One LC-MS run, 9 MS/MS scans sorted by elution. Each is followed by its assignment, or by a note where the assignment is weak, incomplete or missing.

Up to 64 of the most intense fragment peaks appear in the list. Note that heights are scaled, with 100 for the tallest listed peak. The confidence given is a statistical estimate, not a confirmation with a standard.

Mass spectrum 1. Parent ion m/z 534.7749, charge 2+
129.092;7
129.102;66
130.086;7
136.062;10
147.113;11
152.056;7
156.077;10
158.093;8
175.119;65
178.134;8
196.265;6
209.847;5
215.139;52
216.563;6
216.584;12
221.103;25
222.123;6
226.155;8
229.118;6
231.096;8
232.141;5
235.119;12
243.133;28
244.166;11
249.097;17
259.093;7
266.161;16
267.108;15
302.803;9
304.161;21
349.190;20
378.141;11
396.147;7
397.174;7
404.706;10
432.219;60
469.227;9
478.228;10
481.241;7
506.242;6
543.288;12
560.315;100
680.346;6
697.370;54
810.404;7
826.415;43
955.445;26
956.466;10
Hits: {"IEEHKQER": "very strong"}
Monoisotopic mass: 1067.5360 Da; Matched intensity: 64%; Cleavages seen: 7 of 7
Fragment assignments: 158.093 (y1-NH3) | 175.119 (y1) | 215.139 (a2) | 231.096 (int(EE-CO)) | 243.133 (b2) | 249.097 (int(EH-H2O)) | 259.093 (int(EE)) | 266.161 (int(HK)) | 267.108 (int(EH)) | 304.161 (y2) | 349.190 (y5++) | 404.706 (y6-H2O++) | 432.219 (y3) | 469.227 (y7-H2O++) | 478.228 (y7++) | 543.288 (y4-NH3) | 560.315 (y4) | 680.346 (y5-NH3) | 697.370 (y5) | 826.415 (y6)

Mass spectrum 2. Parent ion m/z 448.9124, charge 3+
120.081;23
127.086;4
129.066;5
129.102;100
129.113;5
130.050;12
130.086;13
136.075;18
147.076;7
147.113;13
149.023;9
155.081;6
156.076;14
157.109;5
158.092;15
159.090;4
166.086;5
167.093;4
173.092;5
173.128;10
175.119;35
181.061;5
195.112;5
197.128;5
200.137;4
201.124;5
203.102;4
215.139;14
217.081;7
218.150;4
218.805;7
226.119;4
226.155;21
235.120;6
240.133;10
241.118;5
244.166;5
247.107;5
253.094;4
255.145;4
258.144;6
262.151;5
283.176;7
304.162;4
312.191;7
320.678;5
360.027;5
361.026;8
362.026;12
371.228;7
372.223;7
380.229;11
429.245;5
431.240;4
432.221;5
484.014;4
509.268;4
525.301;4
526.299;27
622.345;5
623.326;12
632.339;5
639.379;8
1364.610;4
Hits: unidentified

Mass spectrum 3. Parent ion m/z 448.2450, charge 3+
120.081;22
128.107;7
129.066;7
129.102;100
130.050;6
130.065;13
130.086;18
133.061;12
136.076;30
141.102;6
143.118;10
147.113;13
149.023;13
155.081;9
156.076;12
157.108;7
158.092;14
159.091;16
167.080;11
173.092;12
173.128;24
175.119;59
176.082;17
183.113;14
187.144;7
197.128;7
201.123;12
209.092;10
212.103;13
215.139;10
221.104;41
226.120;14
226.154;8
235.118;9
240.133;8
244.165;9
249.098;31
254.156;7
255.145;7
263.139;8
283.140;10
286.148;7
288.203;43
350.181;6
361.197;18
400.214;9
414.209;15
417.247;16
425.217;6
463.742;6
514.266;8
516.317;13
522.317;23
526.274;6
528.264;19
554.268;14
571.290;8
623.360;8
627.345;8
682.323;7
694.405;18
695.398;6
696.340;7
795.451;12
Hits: {"RREEQQVEIR": "very strong"}
Monoisotopic mass: 1341.7113 Da; Matched intensity: 27%; Cleavages seen: 7 of 9
Fragment assignments: 157.108 (b2++) | 158.092 (y1-NH3) | 175.119 (y1) | 286.148 (b4++) | 288.203 (y2) | 350.181 (b5++) | 400.214 (y3-NH3) | 414.209 (b6++) | 417.247 (y3) | 425.217 (b3-NH3) | 463.742 (b7++) | 516.317 (y4) | 528.264 (b8++) | 554.268 (b4-NH3) | 571.290 (b4) | 627.345 (y5-NH3) | 682.323 (b5-NH3)

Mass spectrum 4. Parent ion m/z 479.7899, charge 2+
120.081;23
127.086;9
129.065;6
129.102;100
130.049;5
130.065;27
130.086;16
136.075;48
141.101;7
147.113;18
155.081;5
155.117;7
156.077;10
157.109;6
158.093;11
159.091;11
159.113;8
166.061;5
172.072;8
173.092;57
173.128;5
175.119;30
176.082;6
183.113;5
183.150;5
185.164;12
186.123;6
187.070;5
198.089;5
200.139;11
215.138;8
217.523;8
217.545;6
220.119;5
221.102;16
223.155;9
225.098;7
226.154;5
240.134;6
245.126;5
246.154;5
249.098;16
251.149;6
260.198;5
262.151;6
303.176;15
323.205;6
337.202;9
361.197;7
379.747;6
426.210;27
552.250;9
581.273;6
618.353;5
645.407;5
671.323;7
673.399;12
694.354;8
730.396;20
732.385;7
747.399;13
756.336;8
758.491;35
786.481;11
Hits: unidentified

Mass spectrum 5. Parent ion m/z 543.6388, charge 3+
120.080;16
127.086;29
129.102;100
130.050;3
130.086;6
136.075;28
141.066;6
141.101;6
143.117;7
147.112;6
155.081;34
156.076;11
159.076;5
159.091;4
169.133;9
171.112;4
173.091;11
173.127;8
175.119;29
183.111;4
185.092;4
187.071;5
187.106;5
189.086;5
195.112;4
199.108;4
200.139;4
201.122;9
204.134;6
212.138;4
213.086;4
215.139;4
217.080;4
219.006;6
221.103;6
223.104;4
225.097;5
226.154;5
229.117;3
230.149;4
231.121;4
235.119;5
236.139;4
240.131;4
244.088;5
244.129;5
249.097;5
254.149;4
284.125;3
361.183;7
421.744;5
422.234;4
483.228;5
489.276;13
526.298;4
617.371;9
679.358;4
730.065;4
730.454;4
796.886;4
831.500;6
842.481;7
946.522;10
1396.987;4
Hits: no confident match

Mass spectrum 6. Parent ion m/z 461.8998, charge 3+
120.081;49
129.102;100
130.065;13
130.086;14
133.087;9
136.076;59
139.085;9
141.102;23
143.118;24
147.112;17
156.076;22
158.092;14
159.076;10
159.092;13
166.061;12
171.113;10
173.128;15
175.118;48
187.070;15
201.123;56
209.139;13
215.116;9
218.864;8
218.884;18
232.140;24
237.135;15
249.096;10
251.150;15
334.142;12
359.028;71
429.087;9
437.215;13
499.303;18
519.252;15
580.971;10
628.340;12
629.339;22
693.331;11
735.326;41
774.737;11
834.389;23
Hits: {"LGELHVSEASEGR": "strong"}
Monoisotopic mass: 1382.6790 Da; Matched intensity: 24%; Cleavages seen: 6 of 12
Fragment assignments: 143.118 (a2) | 158.092 (y1-NH3) | 171.113 (b2) | 175.118 (y1) | 215.116 (y2-NH3) | 232.140 (y2) | 437.215 (int(GELH)) | 519.252 (y5) | 735.326 (y7) | 834.389 (y8)

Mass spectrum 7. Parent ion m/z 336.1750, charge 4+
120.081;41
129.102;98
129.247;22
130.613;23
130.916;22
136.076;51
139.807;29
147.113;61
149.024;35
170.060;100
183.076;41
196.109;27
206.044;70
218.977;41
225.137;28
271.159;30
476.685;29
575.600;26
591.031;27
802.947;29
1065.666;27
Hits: unknown

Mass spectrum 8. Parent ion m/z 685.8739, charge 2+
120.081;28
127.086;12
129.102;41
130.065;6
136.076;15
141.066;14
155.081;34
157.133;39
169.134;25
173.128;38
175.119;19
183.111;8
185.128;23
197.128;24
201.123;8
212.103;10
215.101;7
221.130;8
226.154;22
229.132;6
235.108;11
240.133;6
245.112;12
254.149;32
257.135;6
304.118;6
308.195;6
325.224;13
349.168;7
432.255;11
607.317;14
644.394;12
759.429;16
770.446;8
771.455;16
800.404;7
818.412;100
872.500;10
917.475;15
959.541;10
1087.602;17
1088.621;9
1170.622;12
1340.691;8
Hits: {"SIGPVVPNPTFSR": "strong"}
Monoisotopic mass: 1369.7354 Da; Matched intensity: 38%; Cleavages seen: 5 of 12
Fragment assignments: 120.081 (Imm-F) | 173.128 (a2) | 175.119 (y1) | 183.111 (b2-H2O) | 201.123 (b2) | 240.133 (b3-H2O) | 254.149 (int(GPV)) | 607.317 (y5) | 800.404 (y7-H2O) | 818.412 (y7) | 917.475 (y8) | 1170.622 (y11)

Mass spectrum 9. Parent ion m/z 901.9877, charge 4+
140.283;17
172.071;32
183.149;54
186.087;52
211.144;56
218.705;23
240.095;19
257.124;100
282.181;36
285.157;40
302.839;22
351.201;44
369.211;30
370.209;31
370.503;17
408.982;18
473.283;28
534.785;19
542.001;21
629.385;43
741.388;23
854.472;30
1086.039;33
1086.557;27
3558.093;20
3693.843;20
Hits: {"NAALTVGNILPLASVPEGTVVTNVEEKSGDRGALGR": "weak"}
Fragment assignments: 172.071 (int(GN)) | 183.149 (int(LP-CO)) | 186.087 (b2) | 211.144 (int(LP)) | 240.095 (b3-NH3) | 257.124 (b3) | 282.181 (int(PLA)) | 285.157 (int(GNI)) | 369.211 (int(PLAS)) | 370.209 (b4) | 473.283 (y5) | 629.385 (y6) | 741.388 (b8) | 854.472 (b9)

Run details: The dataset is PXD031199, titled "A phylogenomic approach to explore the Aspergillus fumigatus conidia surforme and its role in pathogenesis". Trypsin shaving of 1e9 conidia for 5 min at 37 C, filtered, acidified, dried; nanoLC (C18, 90 min gradient) on Q Exactive HF, Top15 DDA, positive mode. The sample: material: conidial surface peptides (trypsin shaving); medium: potato dextrose agar. Digestion of the proteins employed trypsin. Note that the instrument was Q Exactive HF.